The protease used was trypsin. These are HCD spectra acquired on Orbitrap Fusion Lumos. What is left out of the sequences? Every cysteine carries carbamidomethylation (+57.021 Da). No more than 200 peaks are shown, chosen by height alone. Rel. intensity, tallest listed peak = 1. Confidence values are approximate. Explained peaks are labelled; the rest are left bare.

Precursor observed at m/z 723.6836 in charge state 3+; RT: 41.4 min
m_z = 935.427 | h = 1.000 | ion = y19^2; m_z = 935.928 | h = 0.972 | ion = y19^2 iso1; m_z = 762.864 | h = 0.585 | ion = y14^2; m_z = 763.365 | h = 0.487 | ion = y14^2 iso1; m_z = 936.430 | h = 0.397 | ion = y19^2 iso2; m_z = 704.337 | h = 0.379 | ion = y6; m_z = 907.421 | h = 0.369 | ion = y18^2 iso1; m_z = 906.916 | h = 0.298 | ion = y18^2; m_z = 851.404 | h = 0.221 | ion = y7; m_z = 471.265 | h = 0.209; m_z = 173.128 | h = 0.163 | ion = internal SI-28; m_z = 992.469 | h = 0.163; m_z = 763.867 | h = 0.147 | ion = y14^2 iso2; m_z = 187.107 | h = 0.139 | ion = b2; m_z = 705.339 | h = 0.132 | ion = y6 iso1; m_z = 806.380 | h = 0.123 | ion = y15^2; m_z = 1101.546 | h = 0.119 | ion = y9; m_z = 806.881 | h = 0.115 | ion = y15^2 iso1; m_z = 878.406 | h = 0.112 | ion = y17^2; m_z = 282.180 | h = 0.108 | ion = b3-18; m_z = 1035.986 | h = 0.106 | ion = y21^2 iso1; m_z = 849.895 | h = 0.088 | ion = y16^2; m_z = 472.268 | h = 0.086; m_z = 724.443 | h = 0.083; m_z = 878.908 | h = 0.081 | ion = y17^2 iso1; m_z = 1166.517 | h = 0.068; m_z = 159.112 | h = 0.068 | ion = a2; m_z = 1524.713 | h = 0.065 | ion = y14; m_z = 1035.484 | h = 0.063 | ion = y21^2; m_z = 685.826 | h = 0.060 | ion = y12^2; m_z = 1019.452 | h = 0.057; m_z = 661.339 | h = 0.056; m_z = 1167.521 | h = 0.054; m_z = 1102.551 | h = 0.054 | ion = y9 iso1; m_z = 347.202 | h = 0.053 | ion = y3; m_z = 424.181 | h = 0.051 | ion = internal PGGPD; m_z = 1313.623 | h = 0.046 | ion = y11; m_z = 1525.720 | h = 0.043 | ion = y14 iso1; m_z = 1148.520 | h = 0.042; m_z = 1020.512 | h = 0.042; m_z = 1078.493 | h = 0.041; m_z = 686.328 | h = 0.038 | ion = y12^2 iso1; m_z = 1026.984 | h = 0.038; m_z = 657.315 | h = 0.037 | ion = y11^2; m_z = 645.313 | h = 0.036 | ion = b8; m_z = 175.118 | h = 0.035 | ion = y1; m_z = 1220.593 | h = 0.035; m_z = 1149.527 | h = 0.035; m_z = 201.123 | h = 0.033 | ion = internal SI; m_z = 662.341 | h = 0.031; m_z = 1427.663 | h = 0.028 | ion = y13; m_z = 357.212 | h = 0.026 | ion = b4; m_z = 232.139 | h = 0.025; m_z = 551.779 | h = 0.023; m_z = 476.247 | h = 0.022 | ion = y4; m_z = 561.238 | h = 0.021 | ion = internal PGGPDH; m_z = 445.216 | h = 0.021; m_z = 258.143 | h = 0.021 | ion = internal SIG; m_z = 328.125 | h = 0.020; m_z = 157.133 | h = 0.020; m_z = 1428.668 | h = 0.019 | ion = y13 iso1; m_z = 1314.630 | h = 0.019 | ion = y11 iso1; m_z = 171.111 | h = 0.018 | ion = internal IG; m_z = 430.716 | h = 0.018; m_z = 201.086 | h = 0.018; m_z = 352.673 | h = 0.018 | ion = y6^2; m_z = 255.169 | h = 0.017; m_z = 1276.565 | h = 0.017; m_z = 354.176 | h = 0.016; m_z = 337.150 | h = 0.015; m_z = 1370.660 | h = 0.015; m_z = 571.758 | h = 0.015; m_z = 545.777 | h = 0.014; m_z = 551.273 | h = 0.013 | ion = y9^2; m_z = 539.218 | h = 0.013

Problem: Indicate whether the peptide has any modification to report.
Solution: None.

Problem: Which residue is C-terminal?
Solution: The residue is arginine (R).

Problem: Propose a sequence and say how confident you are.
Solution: VSIGGGSSPGGPDHLFPMETAR
Chance of being right: 99%
Alternatives: none

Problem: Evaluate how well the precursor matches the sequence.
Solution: Using the theoretical m/z of 723.6846, one obtains an error of -1.4 ppm.

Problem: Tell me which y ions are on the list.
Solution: y1, y3, y4, y6, y7, y9, y11, y12, y13, y14, y15, y16, y17, y18, y19 and y21.

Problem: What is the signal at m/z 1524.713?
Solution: Ion y14 is the peak at m/z 1524.713: the last 14 residues (PGGPDHLFPMETAR), charge 1+.